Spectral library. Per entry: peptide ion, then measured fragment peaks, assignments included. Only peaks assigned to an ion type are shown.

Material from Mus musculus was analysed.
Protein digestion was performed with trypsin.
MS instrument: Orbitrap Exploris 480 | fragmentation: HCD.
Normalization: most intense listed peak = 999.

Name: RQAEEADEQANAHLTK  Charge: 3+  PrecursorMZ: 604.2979
101.071   342 imm Q
102.055   575 imm E
110.072   870 imm H
129.103   795 y1-H2O
130.087   177 y1-NH3
147.113   382 y1
245.077   245 internal-DE
248.161   296 y2
433.233   169 y8-NH3++
465.203   185 b8++
485.249   320 b4
498.308   183 y4
569.348   164 y5
614.291   693 b5
683.387   487 y6
685.327   536 b6
754.424   664 y7
800.356   999 b7
865.456   210 y8-NH3
882.485   213 y8
929.401   456 b8
Conf.: 99%

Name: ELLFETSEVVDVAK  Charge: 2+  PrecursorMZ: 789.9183
102.055   214 a1
120.081   727 imm F
129.103   272 y1-H2O
147.113   259 y1
215.140   852 a2
218.151   163 y2
225.124   219 b2-H2O
233.165   223 internal-LF-CO
243.135   999 b2
261.160   175 internal-LF
277.120   170 internal-FE
338.210   195 b3-H2O
356.219   263 b3
432.248   213 y4
531.317   191 y5
846.462   321 y8
947.510   623 y9
1076.552   617 y10
1223.622   604 y11
Conf.: 99%

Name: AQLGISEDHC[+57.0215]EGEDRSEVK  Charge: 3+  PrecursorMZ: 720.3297
110.072   64 imm H
129.103   111 y1-H2O
130.087   46 y1-NH3
147.113   90 y1
172.109   48 a2
183.077   362 b2-NH3
200.104   999 b2
246.182   99 y2
313.189   98 b3
370.209   69 b4
618.359   80 y5
653.969   83 y17+++
673.297   202 y11++
730.812   79 y12++
795.339   62 y13++
829.844   63 y14-H2O++
838.849   424 y14++
895.393   170 y15++
914.893   109 y16-H2O++
919.445   50 y8
923.903   851 y16++
971.437   135 y17-H2O++
980.443   899 y17++
1035.967   66 y18-NH3++
1048.489   44 y9
1208.528   79 y10
Conf.: 99%

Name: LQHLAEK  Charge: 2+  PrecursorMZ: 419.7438
101.071   145 imm Q
102.056   184 imm E
110.072   598 imm H
129.103   965 y1-H2O
130.087   409 y1-NH3
147.114   526 y1
223.156   125 internal-HL-CO
225.124   217 b2-NH3
242.151   258 b2
251.151   295 internal-HL
258.146   138 y2-H2O
276.157   100 y2
299.173   247 y5++
347.194   317 y3
354.197   236 y6-H2O++
354.691   264 y6-NH3++
363.200   91 y6++
379.212   253 b3
460.279   296 y4
597.338   999 y5
708.372   236 y6-NH3
725.398   188 y6
Conf.: 99%

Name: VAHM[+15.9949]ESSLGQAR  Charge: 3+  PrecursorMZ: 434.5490
101.071   52 imm Q
102.056   86 imm E
110.072   193 imm H
171.114   39 b2
175.120   129 y1
186.088   42 internal-GQ
229.131   44 y2-NH3
246.157   129 y2
272.665   50 y5++
292.630   33 b5++
308.172   63 b3
336.145   40 b6++
374.216   110 y3
414.210   62 y4-NH3
431.238   999 y4
455.206   42 b4
544.323   248 y5
584.252   90 b5
631.355   167 y6
671.286   49 b6
740.305   168 b7-H2O
758.317   101 b7
Conf.: 99%